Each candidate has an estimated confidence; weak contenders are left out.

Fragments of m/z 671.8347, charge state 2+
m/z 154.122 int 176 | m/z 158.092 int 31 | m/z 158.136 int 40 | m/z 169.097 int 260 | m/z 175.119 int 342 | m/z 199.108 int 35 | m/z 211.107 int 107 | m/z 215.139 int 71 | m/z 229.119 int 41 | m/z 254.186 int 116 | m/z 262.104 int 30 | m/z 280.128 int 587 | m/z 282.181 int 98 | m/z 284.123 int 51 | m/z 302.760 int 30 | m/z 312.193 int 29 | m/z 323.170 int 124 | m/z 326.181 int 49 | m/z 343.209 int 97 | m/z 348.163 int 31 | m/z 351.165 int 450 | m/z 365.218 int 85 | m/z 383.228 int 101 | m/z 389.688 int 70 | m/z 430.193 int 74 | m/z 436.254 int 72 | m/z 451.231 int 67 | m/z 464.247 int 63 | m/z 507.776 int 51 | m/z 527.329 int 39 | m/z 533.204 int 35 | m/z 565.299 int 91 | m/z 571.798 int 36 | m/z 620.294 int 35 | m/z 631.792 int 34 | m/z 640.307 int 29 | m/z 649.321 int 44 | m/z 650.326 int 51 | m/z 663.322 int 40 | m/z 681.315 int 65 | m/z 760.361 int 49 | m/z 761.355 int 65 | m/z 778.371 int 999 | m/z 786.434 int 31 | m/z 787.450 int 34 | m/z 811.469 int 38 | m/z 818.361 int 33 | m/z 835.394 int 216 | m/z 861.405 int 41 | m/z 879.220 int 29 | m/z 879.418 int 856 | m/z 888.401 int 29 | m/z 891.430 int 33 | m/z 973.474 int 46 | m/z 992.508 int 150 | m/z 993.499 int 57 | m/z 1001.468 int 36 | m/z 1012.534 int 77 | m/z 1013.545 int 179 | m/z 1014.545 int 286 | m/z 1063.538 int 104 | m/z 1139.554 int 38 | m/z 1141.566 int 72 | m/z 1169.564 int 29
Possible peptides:
1) [Gln->pyro-Glu]-QAPAITPTEFER, 0.99
Mods: cyclisation to pyroglutamate on the N-terminus
Calculated mass: 1341.6565 Da
Explained intensity: 66%
Cleavages seen: 7 of 11
Protein: PHD-type domain-containing protein (CHLRE_01g018650v5, A0A2K3E637)
Position in protein: 137-148
Taxon: Chlamydomonas reinhardtii
Residues the ladder does not order: Q1-P3, T8-E9, F10-E11
Interpreted peaks:
mz,ion
175.119,y1
451.231,y3
681.315,y5
778.371,y6
389.688,y6^2+
879.418,y7
992.508,y8
1063.538,y9
280.128,b3
351.165,b4
464.247,b5
565.299,b6
158.092,y1-NH3
760.361,y6-H2O
761.355,y6-NH3
861.405,y7-H2O
571.798,y10-H2O^2+
323.170,a4
436.254,a5
663.322,p-NH3^2+
169.097,int(AP)
199.108,int(TP)
215.139,int(IT)
282.181,int(PAI)
312.193,int(ITP)
383.228,int(PAIT)

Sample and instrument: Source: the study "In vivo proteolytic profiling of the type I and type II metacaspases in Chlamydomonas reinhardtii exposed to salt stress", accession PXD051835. Derived from Chlamydomonas reinhardtii. Experimental condition: material: cells; extract: N-terminal peptides enriched by strong cation exchange; mix: wild type (light label) and metacaspase mutant (heavy label). The sample was digested using trypsin. Mass spectrometer Q Exactive HF, fragmentation HCD.